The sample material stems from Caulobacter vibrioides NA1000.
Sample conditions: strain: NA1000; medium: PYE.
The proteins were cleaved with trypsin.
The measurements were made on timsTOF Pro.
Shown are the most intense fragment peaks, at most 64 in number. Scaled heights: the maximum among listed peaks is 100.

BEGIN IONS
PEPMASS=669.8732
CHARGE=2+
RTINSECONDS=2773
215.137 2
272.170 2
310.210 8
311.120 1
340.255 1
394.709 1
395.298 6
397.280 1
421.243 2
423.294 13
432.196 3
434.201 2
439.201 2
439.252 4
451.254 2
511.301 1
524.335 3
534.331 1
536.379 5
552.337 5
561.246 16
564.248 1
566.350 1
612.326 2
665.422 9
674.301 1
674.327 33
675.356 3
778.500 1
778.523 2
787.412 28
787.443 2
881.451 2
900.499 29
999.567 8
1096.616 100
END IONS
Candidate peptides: {"LEPVLLIEC[+57.0215]PR": "almost certain, 99%"}
Modifications: carbamidomethylation on C9; Formula: C60H103N15O17S; Theoretical neutral mass: 1337.7377 Da; Precursor error: -4.4 ppm; Intensity explained: 89%; Backbone bonds with an ion: 8 of 10; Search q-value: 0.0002; Protein match: Protein-export protein SecB (secB, B8GW20); Location: 105-115; Neutral mass: 1337.732 Da; Termini: one end was not made by the enzyme; Order not fixed by the main ion series: L1-E2, P10-R11
Fragment annotation:
y2 +PR: 272.170
y3 +C[+57.0215]: 432.196
y4 +E: 561.246
y5 +I: 674.327
y6 +L: 787.412
y7 +L: 900.499
y8 +V: 999.567
y9 +P: 1096.616
b4: 439.252
b5 +L: 552.337
b6 +L: 665.422
b7 +I: 778.500
b4-18: 421.243
b5-18: 534.331
a2: 215.137
internal PVL: 310.210
internal PVLL: 423.294
internal PVLLI: 536.379